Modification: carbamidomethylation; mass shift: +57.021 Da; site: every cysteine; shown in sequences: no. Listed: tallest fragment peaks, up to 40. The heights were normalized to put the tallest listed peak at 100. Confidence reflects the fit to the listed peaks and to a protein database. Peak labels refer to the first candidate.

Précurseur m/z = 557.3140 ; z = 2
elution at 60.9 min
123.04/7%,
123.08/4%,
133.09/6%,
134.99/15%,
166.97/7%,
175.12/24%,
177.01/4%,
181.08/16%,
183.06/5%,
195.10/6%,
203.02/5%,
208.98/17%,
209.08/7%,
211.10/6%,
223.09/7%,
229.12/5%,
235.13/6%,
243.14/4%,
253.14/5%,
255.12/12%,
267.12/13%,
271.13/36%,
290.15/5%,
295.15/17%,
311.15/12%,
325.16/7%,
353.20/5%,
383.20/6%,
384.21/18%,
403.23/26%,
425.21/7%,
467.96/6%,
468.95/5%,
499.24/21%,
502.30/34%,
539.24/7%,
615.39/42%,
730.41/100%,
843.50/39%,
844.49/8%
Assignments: y1 +R at 175.12, y2 +D at 290.15, y3 +L at 403.23, y4 +V at 502.30, y5 +L at 615.39, y6 +D at 730.41, b3 +(ac)-EIV at 384.21, b4 +D at 499.24, y4-NH3++ at 243.14, internal-DL at 229.12
Matches:
* (ac)-EIVDLVLDR	possible, 55%
* (ac)-EVIDLVLDR	possible, 40%
Observed mass: 1112.613 Da

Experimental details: The sample analysed here came from Homo sapiens. Enzyme: trypsin. Method used for fragmentation: HCD.